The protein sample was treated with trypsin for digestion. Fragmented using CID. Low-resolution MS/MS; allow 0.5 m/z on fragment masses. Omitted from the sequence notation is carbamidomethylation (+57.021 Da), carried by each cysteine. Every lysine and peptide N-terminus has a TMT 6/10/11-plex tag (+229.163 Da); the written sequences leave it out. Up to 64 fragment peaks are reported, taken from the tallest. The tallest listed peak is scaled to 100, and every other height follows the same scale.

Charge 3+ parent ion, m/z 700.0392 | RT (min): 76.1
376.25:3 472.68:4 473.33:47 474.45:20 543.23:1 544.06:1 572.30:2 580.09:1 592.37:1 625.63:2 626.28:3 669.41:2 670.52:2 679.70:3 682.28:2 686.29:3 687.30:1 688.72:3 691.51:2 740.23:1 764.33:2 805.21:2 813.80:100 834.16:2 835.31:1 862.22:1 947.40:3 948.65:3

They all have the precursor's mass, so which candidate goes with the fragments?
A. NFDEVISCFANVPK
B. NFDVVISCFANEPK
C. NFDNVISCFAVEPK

NFDEVISCFANVPK, listed as A.

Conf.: 0.99
Fragment ions: 376.25 -> y1, 473.33 -> y2, 686.29 -> y4, 834.16 -> b5, 947.40 -> b6, 813.80 -> b12^2+, 474.45 -> y2 iso1, 687.30 -> y4 iso1, 835.31 -> b5 iso1